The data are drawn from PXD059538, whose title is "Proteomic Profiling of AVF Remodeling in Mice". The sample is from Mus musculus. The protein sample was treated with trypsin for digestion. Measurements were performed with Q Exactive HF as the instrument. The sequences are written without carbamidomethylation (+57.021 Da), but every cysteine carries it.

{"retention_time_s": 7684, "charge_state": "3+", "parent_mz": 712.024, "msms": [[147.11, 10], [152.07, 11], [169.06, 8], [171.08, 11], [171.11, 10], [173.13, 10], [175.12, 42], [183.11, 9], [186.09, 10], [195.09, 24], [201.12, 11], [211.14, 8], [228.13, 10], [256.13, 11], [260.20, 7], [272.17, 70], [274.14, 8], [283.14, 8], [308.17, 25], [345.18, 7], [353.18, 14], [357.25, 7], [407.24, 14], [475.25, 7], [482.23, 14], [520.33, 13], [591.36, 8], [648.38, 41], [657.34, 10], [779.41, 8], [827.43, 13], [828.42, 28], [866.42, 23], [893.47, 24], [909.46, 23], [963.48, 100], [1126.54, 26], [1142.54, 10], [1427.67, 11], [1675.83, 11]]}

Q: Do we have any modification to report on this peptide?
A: Modified: yes (oxidation on M8).

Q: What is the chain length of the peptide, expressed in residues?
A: 19 amino acid residues.

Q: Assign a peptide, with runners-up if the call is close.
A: GHIVLAGM[Oxidation]NVYPSEFENIK
Match confidence: 0.99

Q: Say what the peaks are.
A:
147.11 → y1
195.09 → b2
228.13 → int(NI)
260.20 → y2
308.17 → b3
407.24 → b4
520.33 → b5
591.36 → b6
648.38 → b7
866.42 → y7
909.46 → b9
963.48 → y8
1126.54 → y9

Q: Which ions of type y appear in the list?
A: y1, y2, y7, y8 and y9.

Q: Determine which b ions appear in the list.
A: b2, b3, b4, b5, b6, b7 and b9.

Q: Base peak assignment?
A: What appears at m/z 963.48 is y8, namely the last 8 residues (PSEFENIK), charge 1+.